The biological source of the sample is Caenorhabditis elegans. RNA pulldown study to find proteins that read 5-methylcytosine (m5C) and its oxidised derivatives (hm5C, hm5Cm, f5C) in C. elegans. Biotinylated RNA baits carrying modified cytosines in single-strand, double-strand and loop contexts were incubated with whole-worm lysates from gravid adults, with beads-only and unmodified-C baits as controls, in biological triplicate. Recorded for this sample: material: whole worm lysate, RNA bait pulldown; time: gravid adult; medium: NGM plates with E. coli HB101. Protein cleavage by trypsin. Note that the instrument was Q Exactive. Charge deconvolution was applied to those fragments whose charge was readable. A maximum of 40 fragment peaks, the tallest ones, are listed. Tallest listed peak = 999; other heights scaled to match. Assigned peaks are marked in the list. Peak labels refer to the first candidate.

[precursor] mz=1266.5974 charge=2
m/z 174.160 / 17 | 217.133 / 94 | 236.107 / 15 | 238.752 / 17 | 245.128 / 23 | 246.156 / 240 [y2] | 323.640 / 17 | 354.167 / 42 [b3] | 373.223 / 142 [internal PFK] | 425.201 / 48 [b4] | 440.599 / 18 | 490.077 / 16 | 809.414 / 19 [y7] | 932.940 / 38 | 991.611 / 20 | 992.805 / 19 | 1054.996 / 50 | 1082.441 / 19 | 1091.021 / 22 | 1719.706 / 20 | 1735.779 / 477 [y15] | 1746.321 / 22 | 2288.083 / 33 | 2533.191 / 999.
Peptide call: [Gln->pyro-Glu]-QLEAPFKPNIENDEDTSLFDAR
Reliability: tentative, 60%
Also possible: anything else - tentative, 40%
Measured neutral mass: 2531.180 Da